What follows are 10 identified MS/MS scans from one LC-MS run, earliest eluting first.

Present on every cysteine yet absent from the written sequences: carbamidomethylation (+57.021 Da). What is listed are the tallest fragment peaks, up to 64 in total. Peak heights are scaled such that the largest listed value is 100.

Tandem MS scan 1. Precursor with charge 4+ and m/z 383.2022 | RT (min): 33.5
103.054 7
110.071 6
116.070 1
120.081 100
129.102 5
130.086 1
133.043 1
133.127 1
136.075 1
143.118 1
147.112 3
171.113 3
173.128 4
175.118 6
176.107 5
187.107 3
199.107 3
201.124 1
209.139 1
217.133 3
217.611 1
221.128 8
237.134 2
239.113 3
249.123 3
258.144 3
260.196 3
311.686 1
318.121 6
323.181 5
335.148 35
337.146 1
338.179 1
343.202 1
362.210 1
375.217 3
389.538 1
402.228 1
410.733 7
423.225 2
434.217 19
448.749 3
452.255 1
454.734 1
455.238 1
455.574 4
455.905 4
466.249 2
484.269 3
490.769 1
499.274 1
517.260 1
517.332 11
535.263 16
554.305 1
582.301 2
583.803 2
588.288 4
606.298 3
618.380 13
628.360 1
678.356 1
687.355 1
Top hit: FPTHVKDVATVCR
Estimated confidence: secure
Molecular formula: C67H108N20O19S
Source protein: Methionine adenosyltransferase 2 subunit beta (MAT2B, Q9NZL9)
Position in protein: 220-232
Peaks accounted for:
175.118: y1
335.148: y2
434.217: y3
217.611: y3++
535.263: y4
606.298: y5
582.301: b5
318.121: y2-NH3
588.288: y5-H2O
687.355: y6-H2O
583.803: y10-H2O++
217.133: a2
554.305: a5
143.118: internal VA-CO
171.113: internal VA
173.128: internal TV-CO
199.107: internal PT
201.124: internal TV
209.139: internal HV-CO
237.134: internal HV
239.113: internal TH
338.179: internal THV
678.356: internal PTHVKD
110.071: Imm-H
120.081: Imm-F
133.043: Imm-C(cam)

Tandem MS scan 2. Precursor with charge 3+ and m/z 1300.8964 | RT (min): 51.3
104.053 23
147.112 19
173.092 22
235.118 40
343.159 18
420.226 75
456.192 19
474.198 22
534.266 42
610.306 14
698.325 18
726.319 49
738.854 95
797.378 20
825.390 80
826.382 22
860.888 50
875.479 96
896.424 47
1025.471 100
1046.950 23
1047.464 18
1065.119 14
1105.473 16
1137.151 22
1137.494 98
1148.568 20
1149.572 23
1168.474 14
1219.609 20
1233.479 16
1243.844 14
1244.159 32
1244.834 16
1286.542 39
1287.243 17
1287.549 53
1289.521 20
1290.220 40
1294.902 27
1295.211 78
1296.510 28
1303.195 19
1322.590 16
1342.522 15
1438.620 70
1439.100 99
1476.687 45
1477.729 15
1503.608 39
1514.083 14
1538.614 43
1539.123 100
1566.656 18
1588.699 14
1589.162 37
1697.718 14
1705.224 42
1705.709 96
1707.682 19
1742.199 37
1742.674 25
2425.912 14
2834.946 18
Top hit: TAMSTPHVAEPAENEQDEQDEN[+0.9840]GAEASADLRADAMAK
Estimated confidence: probable
Molecular formula: C156H246N46O67S2
Source protein: Moesin (MSN, P26038)
Position in protein: 465-501
Peaks accounted for:
147.112: y1
420.226: y4
875.479: y8
1148.568: y11
1219.609: y12
610.306: y12++
1476.687: y15
738.854: y15++
860.888: y17++
1046.950: y20++
1438.620: y27++
1705.224: y32++
173.092: b2
726.319: b7
825.390: b8
896.424: b9
1025.471: b10
1322.590: b13
474.198: b5-H2O
698.325: a7
1294.902: p-H2O+++
1295.211: p-NH3+++
235.118: internal PH
534.266: internal PHVAE
104.053: Imm-M
1149.572: y11 isotope

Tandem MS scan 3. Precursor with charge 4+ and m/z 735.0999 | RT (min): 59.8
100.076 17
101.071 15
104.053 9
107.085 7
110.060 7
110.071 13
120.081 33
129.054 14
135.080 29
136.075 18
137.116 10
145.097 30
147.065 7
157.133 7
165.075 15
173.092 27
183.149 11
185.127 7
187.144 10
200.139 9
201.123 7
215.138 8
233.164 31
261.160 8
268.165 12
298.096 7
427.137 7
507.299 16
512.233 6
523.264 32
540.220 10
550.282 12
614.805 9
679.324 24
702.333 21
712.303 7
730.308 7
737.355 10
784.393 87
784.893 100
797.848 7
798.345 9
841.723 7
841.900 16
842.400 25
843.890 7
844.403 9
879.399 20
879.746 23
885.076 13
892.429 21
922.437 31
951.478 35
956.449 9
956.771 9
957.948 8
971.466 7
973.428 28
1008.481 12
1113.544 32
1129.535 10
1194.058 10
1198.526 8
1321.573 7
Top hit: ATLECHPLTMTDPIEEHRICVCVR
Estimated confidence: probable
Molecular formula: C122H201N37O39S4
Source protein: Kinesin-like protein KIF2C (KIF2C, Q99661)
Position in protein: 241-264
Peaks accounted for:
550.282: y8++
614.805: y9++
679.324: y10++
784.393: y12++
523.264: y12+++
841.900: y13++
892.429: y14++
957.948: y15++
1008.481: y16++
1113.544: y18++
841.723: y20+++
173.092: b2
712.303: b6
922.437: b8
268.165: b3-H2O
1194.058: b20-H2O++
145.097: a2
427.137: internal ECH
540.220: internal LECH
104.053: Imm-M
110.071: Imm-H
784.893: y12++ isotope
842.400: y13++ isotope

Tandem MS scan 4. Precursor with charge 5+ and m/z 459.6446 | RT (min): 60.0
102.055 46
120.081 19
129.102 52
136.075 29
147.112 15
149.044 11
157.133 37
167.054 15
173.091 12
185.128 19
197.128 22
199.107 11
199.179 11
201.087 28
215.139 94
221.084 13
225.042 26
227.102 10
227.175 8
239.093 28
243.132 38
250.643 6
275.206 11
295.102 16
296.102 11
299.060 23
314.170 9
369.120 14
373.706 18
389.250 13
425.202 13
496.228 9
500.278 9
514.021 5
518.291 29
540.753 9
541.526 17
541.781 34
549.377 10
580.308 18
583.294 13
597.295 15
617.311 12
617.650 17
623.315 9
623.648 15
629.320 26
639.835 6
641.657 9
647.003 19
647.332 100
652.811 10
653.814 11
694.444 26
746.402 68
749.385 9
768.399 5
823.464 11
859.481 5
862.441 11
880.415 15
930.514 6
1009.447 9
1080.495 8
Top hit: LELAEMKEKYEAIVEENKK
Estimated confidence: secure
Molecular formula: C101H168N24O34S
Source protein: c-Myc-binding protein (MYCBP, Q99417)
Position in protein: 67-85
Peaks accounted for:
147.112: y1
275.206: y2
389.250: y3
518.291: y4
647.332: y5
746.402: y6
373.706: y6++
859.481: y7
930.514: y8
580.308: y14+++
623.315: y15+++
647.003: y16+++
243.132: b2
129.102: y1-H2O
500.278: y4-H2O
250.643: y4-H2O++
629.320: y5-H2O
215.139: a2
157.133: internal LA-CO
173.091: internal AE-CO
185.128: internal LA
201.087: internal AE
314.170: internal ELA
102.055: Imm-E
136.075: Imm-Y
623.648: y15+++ isotope

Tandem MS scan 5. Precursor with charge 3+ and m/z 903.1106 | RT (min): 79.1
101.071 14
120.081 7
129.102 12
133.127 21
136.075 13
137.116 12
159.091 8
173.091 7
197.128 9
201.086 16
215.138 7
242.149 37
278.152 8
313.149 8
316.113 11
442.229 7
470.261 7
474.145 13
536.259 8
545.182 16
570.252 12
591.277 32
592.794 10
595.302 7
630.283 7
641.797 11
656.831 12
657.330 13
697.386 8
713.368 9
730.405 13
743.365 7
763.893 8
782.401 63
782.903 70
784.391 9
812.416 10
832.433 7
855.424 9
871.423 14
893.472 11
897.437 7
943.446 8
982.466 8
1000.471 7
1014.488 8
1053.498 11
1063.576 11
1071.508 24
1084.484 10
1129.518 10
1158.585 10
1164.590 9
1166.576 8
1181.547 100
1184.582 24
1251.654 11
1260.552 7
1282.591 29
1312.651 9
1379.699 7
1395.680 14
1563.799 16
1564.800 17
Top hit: EAIQKWDEALQLTPNDATLYEMK
Estimated confidence: secure
Molecular formula: C120H187N29O40S
Source protein: Tetratricopeptide repeat protein 33 (TTC33, Q6PID6)
Position in protein: 77-99
Peaks accounted for:
278.152: y2
570.252: y4
784.391: y6
855.424: y7
1084.484: y9
1181.547: y10
591.277: y10++
1282.591: y11
641.797: y11++
1395.680: y12
201.086: b2
442.229: b4
871.423: b7
1000.471: b8
1071.508: b9
536.259: b9++
1184.582: b10
592.794: b10++
1312.651: b11
656.831: b11++
713.368: b12++
763.893: b13++
812.416: b14++
129.102: y1-H2O
982.466: b8-H2O
1053.498: b9-H2O
1166.576: b10-H2O
173.091: a2
897.437: p-NH3+++
197.128: internal LT-H2O
215.138: internal LT
242.149: internal IQ
313.149: internal TPN
316.113: internal DEA
101.071: Imm-Q
136.075: Imm-Y
159.091: Imm-W
657.330: b11++ isotope

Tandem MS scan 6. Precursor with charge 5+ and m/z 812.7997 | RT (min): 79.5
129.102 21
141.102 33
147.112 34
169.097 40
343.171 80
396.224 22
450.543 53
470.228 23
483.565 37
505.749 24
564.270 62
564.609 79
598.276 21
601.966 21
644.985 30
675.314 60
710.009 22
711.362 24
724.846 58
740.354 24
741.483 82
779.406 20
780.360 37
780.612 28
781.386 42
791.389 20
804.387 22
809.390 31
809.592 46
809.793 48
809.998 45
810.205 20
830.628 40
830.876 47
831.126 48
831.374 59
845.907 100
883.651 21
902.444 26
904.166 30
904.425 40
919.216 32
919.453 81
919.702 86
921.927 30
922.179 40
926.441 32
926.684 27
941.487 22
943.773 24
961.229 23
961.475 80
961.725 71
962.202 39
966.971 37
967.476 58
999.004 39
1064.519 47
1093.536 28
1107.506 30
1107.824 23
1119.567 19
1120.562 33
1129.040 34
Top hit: REQRDPTVHDDVLELEMDELNRHECMAPLTALVK
Estimated confidence: probable
Molecular formula: C170H279N51O58S3
Source protein: DNA-dependent protein kinase catalytic subunit (PRKDC, P78527)
Position in protein: 2069-2102
Peaks accounted for:
147.112: y1
741.483: y7
941.487: y16++
999.004: y17++
1064.519: y18++
710.009: y18+++
1129.040: y19++
1093.536: y28+++
343.171: b5++
1119.567: b9
675.314: b11++
450.543: b11+++
724.846: b12++
483.565: b12+++
781.386: b13++
845.907: b14++
564.270: b14+++
902.444: b15++
601.966: b15+++
966.971: b16++
644.985: b16+++
129.102: y1-H2O
809.390: p-NH3^5
564.609: b14+++ isotope
809.592: p-NH3^5 isotope
809.793: p-NH3^5 2nd isotope
809.998: p-NH3^5 3rd isotope
967.476: b16++ isotope

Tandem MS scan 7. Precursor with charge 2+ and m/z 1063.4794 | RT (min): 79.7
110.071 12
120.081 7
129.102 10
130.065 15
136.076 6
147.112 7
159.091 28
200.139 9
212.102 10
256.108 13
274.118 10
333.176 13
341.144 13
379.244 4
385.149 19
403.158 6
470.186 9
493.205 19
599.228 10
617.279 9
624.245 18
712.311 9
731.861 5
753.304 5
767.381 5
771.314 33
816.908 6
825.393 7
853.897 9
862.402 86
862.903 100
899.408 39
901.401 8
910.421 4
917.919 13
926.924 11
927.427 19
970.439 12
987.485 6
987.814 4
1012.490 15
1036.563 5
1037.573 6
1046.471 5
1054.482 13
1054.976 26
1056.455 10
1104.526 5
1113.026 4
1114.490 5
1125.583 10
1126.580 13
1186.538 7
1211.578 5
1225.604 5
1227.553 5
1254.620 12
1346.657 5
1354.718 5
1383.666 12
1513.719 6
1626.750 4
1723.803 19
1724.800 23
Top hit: WSEPNEEELIKFMCGEK
Estimated confidence: secure
Molecular formula: C93H140N22O31S2
Source protein: Flap endonuclease 1 (FEN1, P39748)
Position in protein: 298-314
Peaks accounted for:
147.112: y1
333.176: y3
493.205: y4
624.245: y5
771.314: y6
899.408: y7
1012.490: y8
1125.583: y9
1254.620: y10
1383.666: y11
1626.750: y13
1723.803: y14
862.402: y14++
926.924: y15++
970.439: y16++
274.118: b2
403.158: b3
1227.553: b10
129.102: y1-H2O
753.304: y6-H2O
853.897: y14-NH3++
917.919: y15-H2O++
256.108: b2-H2O
385.149: b3-H2O
1054.482: p-H2O++
1054.976: p-NH3++
212.102: internal PN
341.144: internal EPN
470.186: internal EPNE
599.228: internal PNEEE
712.311: internal PNEEEL
120.081: Imm-F
159.091: Imm-W
862.903: y14++ isotope
927.427: y15++ isotope
1126.580: y9 isotope
1724.800: y14 isotope

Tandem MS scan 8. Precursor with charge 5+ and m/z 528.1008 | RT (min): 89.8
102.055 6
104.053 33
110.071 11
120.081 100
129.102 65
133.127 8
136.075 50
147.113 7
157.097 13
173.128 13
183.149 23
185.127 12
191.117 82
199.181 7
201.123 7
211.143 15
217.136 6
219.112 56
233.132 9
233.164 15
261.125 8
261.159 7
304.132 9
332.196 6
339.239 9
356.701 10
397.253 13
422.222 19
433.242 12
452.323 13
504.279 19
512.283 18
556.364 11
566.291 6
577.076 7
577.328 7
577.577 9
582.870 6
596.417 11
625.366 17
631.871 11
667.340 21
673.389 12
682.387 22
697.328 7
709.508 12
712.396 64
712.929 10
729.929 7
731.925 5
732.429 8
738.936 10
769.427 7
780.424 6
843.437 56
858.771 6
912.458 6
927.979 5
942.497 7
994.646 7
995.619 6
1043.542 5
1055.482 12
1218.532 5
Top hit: AFLPIKLPEKLDVETVMSIDHLK
Estimated confidence: probable
Molecular formula: C122H202N28O34S
Source protein: Protein TASOR (TASOR, Q9UK61)
Position in protein: 381-403
Peaks accounted for:
147.113: y1
397.253: y3
512.283: y4
625.366: y5
712.396: y6
356.701: y6++
843.437: y7
422.222: y7++
942.497: y8
1043.542: y9
219.112: b2
332.196: b3
129.102: y1-H2O
191.117: a2
173.128: internal TV-CO
183.149: internal LP-CO
201.123: internal TV
211.143: internal LP
233.164: internal FL-CO
261.159: internal FL
339.239: internal PIK
452.323: internal LPIK
102.055: Imm-E
104.053: Imm-M
110.071: Imm-H
120.081: Imm-F

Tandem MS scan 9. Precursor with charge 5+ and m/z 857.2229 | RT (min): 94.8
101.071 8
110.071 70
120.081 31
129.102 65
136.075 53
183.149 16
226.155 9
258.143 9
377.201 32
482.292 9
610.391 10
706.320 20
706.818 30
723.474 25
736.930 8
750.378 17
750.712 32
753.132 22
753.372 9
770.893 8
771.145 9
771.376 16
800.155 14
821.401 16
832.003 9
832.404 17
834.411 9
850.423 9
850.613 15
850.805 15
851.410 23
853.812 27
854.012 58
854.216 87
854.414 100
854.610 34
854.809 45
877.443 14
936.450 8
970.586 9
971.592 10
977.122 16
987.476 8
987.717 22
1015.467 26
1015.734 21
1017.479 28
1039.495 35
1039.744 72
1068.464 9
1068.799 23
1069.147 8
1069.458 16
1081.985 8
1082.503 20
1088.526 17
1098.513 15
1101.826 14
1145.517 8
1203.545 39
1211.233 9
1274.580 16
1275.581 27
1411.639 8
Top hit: KPLSAIIKEVCDGWSLANHEYFALQHADSSNFYITEK
Estimated confidence: probable
Molecular formula: C194H289N49O59S
Source protein: Engulfment and cell motility protein 1 (ELMO1, Q92556)
Position in protein: 28-64
Peaks accounted for:
377.201: y3
1088.526: y9
1203.545: y10
1274.580: y11
1411.639: y12
706.320: y12++
1017.479: y17++
1081.985: y18++
1068.464: y27+++
226.155: b2
610.391: b6
723.474: b7
750.378: b20+++
877.443: b23+++
129.102: y1-H2O
258.143: y2-H2O
482.292: b9-NH3++
834.411: b15-NH3++
853.812: p-NH3^5
101.071: Imm-Q
110.071: Imm-H
120.081: Imm-F
136.075: Imm-Y
706.818: y12++ isotope
750.712: b20+++ isotope
854.012: p-NH3^5 isotope
854.216: p-NH3^5 2nd isotope
854.414: p-NH3^5 3rd isotope
1068.799: y27+++ isotope

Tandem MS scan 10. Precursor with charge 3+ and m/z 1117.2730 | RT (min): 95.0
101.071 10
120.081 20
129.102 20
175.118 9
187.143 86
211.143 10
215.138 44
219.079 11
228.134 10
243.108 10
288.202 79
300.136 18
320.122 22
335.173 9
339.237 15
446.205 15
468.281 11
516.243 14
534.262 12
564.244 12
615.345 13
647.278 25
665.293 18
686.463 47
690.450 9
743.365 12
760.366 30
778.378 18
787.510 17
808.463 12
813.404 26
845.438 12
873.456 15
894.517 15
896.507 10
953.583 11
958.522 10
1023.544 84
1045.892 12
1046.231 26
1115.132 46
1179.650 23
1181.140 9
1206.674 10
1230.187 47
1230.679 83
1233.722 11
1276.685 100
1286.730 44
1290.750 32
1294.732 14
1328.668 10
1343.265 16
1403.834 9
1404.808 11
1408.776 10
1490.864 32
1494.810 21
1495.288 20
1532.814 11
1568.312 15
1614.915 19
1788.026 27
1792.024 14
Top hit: TIFGDMLLTEPLEKFPLKPGVPLPSPEDLR
Estimated confidence: secure
Molecular formula: C156H249N35O44S
Source protein: 1-phosphatidylinositol 4,5-bisphosphate phosphodiesterase beta-2 (PLCB2, Q00722)
Position in protein: 426-455
Peaks accounted for:
175.118: y1
288.202: y2
813.404: y7
1023.544: y9
1179.650: y11
1276.685: y12
1614.915: y15
1115.132: y20++
1230.187: y22++
1286.730: y23++
1343.265: y24++
1408.776: y25++
1494.810: y27++
1045.892: y28+++
215.138: b2
534.262: b5
665.293: b6
778.378: b7
516.243: b5-H2O
647.278: b6-H2O
760.366: b7-H2O
873.456: b8-H2O
187.143: a2
211.143: internal PL
320.122: internal FGD
339.237: internal PLK
468.281: internal PLEK
615.345: internal PLEKF
120.081: Imm-F
1046.231: y28+++ isotope
1230.679: y22++ isotope

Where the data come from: Sample: Homo sapiens. Sample conditions: extract: whole proteome; method: triplex SILAC (light/medium/heavy), basic reversed-phase fractionation, Q Exactive; silac mix: light lenalidomide 1 uM, medium lenalidomide 10 uM, heavy DMSO; fraction: 07. Digest: trypsin. Fragmentation mode: HCD.